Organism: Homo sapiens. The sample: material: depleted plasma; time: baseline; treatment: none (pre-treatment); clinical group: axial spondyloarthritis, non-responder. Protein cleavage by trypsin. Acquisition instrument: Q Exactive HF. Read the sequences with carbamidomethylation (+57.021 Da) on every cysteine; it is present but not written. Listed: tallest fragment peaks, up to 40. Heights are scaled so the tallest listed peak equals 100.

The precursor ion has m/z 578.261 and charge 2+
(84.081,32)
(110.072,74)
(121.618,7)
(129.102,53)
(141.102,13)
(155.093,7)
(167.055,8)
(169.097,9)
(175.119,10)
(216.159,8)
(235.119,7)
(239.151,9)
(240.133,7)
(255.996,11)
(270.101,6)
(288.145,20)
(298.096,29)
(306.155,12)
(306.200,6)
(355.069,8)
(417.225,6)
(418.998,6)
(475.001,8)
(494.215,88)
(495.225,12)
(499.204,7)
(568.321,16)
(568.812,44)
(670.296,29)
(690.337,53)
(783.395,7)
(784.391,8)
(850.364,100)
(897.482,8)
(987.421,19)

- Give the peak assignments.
  110.072 is Imm-H, 141.102 is a(2), 169.097 is b(2), 175.119 is y(1), 235.119 is PH internal, 270.101 is HC-CO internal, 288.145 is b(3)-H2O, 298.096 is HC internal, 306.155 is b(3), 417.225 is y(4), 494.215 is y(8) 2+, 690.337 is y(6), 850.364 is y(7), 987.421 is y(8)

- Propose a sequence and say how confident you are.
  APHCICANGR, probability 99%

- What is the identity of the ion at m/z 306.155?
  m/z: 306.155 | Ion: b(3) | Description: the first 3 residues (APH), charge 1+

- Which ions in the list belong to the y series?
  y1, y4, y6, y7 and y8.